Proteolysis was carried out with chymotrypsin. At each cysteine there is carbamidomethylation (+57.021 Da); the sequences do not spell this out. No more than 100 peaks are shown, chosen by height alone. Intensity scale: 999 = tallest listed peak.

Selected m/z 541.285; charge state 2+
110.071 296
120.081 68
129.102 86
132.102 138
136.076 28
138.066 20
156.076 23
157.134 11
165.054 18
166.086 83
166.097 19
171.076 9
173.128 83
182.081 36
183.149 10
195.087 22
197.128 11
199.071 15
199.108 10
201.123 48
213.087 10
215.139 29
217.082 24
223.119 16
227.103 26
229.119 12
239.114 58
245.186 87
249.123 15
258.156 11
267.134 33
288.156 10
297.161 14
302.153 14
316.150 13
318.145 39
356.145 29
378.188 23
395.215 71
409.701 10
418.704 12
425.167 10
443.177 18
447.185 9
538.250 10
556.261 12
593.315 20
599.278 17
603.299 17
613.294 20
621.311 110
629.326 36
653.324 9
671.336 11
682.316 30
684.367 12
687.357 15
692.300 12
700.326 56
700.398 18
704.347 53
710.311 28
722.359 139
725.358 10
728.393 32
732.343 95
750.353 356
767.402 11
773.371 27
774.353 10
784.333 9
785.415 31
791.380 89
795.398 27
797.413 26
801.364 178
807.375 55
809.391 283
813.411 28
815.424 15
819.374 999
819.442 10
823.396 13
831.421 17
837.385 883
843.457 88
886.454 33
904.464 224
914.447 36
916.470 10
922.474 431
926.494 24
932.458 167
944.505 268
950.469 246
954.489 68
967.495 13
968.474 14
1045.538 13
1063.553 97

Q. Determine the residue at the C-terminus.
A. Leucine or isoleucine (L/I)

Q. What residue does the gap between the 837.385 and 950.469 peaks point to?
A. Here the gap is 113.084, a match for leucine or isoleucine (L/I) with its residue mass of 113.084.

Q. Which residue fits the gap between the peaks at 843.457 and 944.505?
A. The interval measures 101.048 and matches threonine (T), residue mass 101.048.

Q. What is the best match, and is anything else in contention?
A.
1. HTRPEESLL [confident]

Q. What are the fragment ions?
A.
imm(H) 110.071
y1 132.102
internal SL-CO 173.128
internal ES-H2O 199.071
internal PE-CO 199.108
internal SL 201.123
internal ES 217.082
internal PE 227.103
b2 239.114
y2 245.186
internal TR 258.156
b5-H2O 2+ 302.153
internal PEE 356.145
b3-NH3 378.188
b3 395.215
internal PEES 443.177
internal PEESL 556.261
a5 593.315
b5-H2O 603.299
b5 621.311
y6 687.357
a6 722.359
b6-H2O 732.343
b6 750.353
a7 809.391
b7-H2O 819.374
b7 837.385
y7 843.457
a8 922.474
y8-H2O 926.494
b8-H2O 932.458
y8 944.505
b8 950.469

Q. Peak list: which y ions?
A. y1, y2, y6, y7 and y8.

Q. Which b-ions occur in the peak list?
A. b2, b3, b5, b6, b7 and b8.